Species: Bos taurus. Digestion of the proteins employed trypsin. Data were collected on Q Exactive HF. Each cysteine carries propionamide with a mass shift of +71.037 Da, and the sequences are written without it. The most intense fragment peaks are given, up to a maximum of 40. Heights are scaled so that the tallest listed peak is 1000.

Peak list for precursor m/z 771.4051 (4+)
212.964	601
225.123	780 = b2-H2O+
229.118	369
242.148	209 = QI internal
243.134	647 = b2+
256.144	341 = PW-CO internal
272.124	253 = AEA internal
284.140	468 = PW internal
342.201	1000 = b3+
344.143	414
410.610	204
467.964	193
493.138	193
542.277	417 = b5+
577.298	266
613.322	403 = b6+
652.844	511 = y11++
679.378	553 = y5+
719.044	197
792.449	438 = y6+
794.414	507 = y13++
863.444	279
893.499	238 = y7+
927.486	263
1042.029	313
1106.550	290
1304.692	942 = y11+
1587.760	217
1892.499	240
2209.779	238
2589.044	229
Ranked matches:
* [Acetyl]-SLVAEALVSQIAAAEPWPENATLYQQLK [90%]
Molecular formula: C140H220N34O44; Precursor mass error: -3.6 ppm